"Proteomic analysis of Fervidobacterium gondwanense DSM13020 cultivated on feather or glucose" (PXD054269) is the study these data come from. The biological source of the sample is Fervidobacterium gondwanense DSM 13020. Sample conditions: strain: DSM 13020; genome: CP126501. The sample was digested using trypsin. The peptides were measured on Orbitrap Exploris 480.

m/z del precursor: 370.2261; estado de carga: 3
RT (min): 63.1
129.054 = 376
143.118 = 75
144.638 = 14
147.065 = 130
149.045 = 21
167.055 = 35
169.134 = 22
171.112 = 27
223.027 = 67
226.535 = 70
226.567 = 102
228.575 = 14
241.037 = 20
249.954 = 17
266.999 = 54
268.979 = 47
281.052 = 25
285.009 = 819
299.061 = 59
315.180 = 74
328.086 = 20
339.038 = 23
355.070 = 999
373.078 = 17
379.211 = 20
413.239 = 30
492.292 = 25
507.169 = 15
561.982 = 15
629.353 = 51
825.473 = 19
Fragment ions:
y3 +FGR	379.211
y4 +L	492.292
y5 +H	629.353
y5^2+	315.180
y7 +PV	825.473
y7^2+	413.239
b2 +AV	171.112
a2	143.118
ID: AVIPVHLFGR
Confidence: 90%
Modifications: none | Backbone bonds with an ion: 5 of 9 | Taxon: Fervidobacterium gondwanense | Neutral mass: 1107.656 Da